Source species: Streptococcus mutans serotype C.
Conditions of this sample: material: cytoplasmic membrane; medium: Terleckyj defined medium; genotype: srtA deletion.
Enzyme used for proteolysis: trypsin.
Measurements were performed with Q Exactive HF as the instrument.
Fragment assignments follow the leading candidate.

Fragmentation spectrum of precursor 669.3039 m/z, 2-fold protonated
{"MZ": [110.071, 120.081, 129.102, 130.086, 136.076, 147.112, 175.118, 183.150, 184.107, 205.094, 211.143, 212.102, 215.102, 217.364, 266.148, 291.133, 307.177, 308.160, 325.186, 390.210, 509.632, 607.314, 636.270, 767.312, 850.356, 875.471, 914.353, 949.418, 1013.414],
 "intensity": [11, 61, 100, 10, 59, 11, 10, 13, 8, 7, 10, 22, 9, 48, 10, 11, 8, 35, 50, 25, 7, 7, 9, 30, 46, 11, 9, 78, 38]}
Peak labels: 175.118 y1, 184.107 a2, 212.102 b2, 307.177 b3-H2O, 308.160 b3-NH3, 325.186 b3, 390.210 y4, 636.270 y6, 767.312 y7, 850.356 y8-CH4SO, 914.353 y8, 949.418 y9-CH4SO, 1013.414 y9
Leading candidate: NPIVM(+15.99)MMDSGAR 0.95
Elemental formula: C53H92N16O18S3
Monoisotopic mass: 1336.5938 Da
Mass error: -0.4 ppm
Intensity explained: 49%
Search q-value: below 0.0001
Species: Streptococcus mutans
Neutral mass: 1336.593 Da